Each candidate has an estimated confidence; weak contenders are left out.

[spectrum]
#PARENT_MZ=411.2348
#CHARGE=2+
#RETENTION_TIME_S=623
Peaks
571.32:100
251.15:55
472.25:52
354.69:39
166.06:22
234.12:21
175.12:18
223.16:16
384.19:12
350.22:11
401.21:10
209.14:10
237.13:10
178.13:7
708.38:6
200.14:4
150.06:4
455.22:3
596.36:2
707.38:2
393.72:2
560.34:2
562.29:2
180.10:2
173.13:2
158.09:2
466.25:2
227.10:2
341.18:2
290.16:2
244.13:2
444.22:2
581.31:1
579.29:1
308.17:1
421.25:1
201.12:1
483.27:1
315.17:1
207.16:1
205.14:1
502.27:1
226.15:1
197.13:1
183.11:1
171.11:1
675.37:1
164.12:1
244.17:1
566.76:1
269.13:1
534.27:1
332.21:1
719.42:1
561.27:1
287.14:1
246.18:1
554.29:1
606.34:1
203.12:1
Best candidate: LHVAPER, 99%
Mods: none; Monoisotopic mass: 820.4555 Da; Share of listed intensity explained: 77%; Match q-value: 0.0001; Order taken from the database: P5-E6
Labelled peaks: {"y(1)-NH3": 158.09, "VA internal": 171.11, "y(1)": 175.12, "HV-CO internal": 209.14, "a(2)": 223.16, "PE internal": 227.10, "HV internal": 237.13, "b(2)": 251.15, "y(2)-NH3": 287.14, "HVA internal": 308.17, "b(3)-H2O": 332.21, "b(3)": 350.22, "y(6)++": 354.69, "y(3)-NH3": 384.19, "y(3)": 401.21, "b(4)": 421.25, "y(4)-NH3": 455.22, "y(4)": 472.25, "y(5)-NH3": 554.29, "y(5)": 571.32, "y(6)": 708.38}

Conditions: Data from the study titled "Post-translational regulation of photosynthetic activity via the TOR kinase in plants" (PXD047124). Sample from Nicotiana benthamiana. Recorded for this sample: material: leaf; treatment: biotin labelling; extract: streptavidin enrichment of biotinylated proteins. Digestion protease: trypsin. Data were collected with HCD fragmentation on Q Exactive.